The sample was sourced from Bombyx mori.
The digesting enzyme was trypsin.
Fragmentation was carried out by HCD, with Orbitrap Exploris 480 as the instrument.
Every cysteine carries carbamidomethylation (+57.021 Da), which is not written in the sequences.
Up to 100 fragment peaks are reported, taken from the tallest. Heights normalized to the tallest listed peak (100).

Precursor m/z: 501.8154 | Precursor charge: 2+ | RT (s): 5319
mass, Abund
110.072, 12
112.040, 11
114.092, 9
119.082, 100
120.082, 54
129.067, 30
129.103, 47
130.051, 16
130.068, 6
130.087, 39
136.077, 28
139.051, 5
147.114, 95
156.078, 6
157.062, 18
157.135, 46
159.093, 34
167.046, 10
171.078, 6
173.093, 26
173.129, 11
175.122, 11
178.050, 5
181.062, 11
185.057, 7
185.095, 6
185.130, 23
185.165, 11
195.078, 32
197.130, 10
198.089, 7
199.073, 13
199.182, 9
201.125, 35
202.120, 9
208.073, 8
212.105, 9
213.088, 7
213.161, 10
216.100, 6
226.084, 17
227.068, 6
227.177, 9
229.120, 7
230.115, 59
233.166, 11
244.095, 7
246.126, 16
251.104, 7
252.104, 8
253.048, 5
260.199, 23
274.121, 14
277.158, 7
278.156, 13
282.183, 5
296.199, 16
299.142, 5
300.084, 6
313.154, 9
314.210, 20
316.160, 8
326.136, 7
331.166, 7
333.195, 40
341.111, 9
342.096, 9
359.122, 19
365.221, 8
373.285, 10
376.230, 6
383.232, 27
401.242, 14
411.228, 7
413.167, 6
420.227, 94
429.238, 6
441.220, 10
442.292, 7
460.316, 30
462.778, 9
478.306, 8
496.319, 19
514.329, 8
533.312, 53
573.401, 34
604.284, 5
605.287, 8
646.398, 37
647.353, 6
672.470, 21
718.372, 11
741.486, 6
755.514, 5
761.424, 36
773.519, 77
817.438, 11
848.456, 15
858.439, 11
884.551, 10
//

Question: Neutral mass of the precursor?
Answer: Computed: 1001.616 Da. Method: (m/z − 1.00728) × 2.

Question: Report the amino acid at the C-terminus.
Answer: Residue: lysine (K).

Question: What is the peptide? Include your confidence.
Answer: TQTVLSLIK
ID confidence: 0.99

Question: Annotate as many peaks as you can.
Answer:
129.103: y1-H2O+
130.087: y1-NH3+
147.114: y1+
202.120: a2+
212.105: b2-H2O+
213.088: b2-NH3+
230.115: b2+
260.199: y2+
296.199: TVL-H2O internal
313.154: b3-H2O+
314.210: TVL internal
331.166: b3+
373.285: y3+
401.242: TVLS internal
442.292: y8-H2O++
460.316: y4+
573.401: y5+
672.470: y6+
755.514: y7-H2O+
773.519: y7+
884.551: y8-NH3+

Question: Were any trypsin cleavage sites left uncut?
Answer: Missed sites: 0.

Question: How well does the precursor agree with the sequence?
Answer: Taking 501.8133 as the calculated m/z, the error equals +4.1 ppm.